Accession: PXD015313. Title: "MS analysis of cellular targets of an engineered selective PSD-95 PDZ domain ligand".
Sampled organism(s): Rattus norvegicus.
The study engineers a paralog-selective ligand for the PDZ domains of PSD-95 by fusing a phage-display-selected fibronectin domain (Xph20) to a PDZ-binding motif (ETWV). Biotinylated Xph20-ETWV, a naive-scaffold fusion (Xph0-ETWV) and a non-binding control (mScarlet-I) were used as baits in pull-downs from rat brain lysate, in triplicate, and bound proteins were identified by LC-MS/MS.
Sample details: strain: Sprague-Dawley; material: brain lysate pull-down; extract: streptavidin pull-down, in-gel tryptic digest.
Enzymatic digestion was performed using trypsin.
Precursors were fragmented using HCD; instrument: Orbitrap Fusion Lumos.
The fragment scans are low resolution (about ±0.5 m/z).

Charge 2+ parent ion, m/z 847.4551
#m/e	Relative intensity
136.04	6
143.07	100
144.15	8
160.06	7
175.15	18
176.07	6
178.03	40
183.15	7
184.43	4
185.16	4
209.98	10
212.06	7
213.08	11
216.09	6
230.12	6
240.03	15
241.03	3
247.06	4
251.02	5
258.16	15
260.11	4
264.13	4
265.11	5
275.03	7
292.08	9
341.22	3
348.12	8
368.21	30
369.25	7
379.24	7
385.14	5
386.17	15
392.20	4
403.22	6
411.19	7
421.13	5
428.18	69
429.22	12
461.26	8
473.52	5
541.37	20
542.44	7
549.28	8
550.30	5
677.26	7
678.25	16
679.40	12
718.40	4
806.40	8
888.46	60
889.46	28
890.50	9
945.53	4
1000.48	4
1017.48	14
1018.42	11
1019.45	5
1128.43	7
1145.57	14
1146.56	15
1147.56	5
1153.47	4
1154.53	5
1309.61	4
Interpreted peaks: y_1 +R at 175.15, y_4 +PGV at 428.18, y_5 +L at 541.37, y_6 +H at 678.25, y_8 +PI at 888.46, y_9 +E at 1017.48, y_10 +Q at 1145.57, b_2 +[Carbamidomethyl]-LS at 258.16, b_3 +Q at 386.17, b_4 +Y at 549.28, b_5 +Q at 677.26, b_6 +E at 806.40, b_9 +PIH at 1153.47, y_4-NH3 at 411.19, y_9-NH3 at 1000.48, b_2-H2O at 240.03, b_3-H2O at 368.21, a_1 at 143.07, a_2 at 230.12, immonium Y at 136.04, y_4 isotope at 429.22, y_5 isotope at 542.44, y_8 isotope at 889.46, y_9 isotope at 1018.42
Peptide call: [Carbamidomethyl]-LSQYQEPIHLPGVR [0.70]
Precursor neutral mass: 1692.896 Da